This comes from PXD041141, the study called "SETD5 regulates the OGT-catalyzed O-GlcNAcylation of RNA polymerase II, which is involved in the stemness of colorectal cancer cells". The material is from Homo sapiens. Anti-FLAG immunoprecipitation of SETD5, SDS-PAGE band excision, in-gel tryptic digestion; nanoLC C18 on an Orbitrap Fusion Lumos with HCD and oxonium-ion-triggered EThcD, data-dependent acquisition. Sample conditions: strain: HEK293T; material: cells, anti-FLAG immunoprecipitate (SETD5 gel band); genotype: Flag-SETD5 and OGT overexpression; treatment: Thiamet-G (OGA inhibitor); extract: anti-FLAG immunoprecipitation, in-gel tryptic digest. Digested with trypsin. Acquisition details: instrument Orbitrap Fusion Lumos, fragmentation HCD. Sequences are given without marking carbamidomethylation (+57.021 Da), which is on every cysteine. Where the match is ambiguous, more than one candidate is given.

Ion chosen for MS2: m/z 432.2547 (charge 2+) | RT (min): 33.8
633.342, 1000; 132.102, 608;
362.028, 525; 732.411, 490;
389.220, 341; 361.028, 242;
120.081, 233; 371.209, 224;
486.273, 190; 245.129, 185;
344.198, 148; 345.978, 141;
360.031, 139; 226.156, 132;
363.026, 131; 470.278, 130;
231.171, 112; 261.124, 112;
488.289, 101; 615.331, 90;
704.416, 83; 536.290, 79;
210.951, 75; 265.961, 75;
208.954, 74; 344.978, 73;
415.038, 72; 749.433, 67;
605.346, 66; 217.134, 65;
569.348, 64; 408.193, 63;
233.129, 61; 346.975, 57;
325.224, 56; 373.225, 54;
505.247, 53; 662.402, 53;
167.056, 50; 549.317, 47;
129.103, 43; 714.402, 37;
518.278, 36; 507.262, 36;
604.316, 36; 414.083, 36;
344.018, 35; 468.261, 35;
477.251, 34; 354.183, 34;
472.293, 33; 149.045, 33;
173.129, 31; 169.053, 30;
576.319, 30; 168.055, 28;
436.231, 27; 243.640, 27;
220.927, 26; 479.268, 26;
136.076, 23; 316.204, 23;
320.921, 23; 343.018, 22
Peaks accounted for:
633.342,b5+
132.102,y1+
732.411,b6+
389.220,b3+
120.081,Imm-F
371.209,b3-H2O+
486.273,b4+
245.129,internal PF
344.198,internal PFV
226.156,b2+
231.171,y2+
261.124,internal PY
615.331,b5-H2O+
704.416,a6+
605.346,a5+
217.134,internal PF-CO
408.193,internal YPF
233.129,internal PY-CO
505.247,internal PYPF
714.402,b6-H2O+
507.262,internal YPFV
604.316,internal PYPFV
468.261,b4-H2O+
243.640,b4++
136.076,Imm-Y
Candidate sequences:
  KPYPFVL	95%
Elemental formula: C45H66N8O9; Error: -0.5 ppm; Explained intensity: 61%; Bonds covered: 5 of 6; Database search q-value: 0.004; Source protein: Histone-lysine N-methyltransferase SETD5 (SETD5, Q9C0A6); Protein's organism: Homo sapiens; Specificity: one end was not made by the enzyme